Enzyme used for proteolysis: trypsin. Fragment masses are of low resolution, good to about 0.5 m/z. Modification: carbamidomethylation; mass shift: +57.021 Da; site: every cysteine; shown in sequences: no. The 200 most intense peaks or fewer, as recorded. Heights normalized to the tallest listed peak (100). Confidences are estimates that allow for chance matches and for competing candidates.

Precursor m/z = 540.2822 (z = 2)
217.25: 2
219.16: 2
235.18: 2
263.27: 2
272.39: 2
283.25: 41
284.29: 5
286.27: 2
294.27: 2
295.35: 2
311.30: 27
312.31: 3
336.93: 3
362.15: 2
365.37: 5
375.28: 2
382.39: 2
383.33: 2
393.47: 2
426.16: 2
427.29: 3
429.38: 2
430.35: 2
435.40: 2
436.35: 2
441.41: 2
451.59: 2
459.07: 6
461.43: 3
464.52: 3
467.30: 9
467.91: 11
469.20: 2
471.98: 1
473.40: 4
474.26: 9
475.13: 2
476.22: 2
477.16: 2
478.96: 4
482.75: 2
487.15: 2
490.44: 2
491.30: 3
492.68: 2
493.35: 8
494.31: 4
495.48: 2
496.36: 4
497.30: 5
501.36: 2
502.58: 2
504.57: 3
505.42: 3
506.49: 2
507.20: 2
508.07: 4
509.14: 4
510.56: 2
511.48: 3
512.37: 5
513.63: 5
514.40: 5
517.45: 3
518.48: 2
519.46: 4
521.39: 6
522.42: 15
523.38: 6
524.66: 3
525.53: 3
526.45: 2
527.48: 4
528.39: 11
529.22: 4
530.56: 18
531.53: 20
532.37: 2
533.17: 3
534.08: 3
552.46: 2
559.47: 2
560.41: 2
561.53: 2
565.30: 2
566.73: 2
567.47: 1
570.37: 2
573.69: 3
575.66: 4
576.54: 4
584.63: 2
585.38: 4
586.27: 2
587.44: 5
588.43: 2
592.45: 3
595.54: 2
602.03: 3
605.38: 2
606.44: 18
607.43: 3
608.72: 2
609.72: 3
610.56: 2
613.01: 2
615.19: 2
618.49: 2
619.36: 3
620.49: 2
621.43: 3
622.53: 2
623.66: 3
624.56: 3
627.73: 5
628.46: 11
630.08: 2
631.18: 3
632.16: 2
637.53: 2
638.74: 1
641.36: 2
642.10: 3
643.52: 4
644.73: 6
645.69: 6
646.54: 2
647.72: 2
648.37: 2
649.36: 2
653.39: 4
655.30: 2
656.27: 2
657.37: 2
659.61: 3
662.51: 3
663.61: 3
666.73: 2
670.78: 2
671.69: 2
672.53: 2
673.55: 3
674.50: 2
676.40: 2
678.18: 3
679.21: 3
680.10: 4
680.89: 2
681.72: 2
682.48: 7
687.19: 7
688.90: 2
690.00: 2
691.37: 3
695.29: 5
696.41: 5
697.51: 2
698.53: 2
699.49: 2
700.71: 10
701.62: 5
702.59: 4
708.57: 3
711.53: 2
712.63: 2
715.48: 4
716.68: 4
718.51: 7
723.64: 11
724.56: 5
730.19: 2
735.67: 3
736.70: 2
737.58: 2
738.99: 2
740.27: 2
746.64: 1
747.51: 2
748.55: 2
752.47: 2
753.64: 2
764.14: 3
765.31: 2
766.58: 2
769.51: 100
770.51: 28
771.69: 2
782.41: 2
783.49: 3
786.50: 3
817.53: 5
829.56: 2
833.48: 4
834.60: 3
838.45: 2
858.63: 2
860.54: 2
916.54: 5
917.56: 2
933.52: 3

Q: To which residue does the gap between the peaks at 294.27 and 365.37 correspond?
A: Difference 71.10, in line with alanine (A) (residue mass 71.04).

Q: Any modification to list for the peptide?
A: No reportable modification.

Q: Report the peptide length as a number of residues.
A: A total of 8 residues.

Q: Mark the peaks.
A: 294.27 -> y(2) | 365.37 -> y(3) | 493.35 -> y(4) | 606.44 -> y(5) | 769.51 -> y(6) | 311.30 -> b(2) | 474.26 -> b(3) | 587.44 -> b(4) | 715.48 -> b(5) | 786.50 -> b(6) | 933.52 -> b(7) | 283.25 -> a(2) | 531.53 -> prec-H2O++ | 475.13 -> b(3) 13C | 494.31 -> y(4) 13C | 607.43 -> y(5) 13C | 770.51 -> y(6) 13C

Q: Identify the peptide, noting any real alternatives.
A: YFYIQAFK 0.99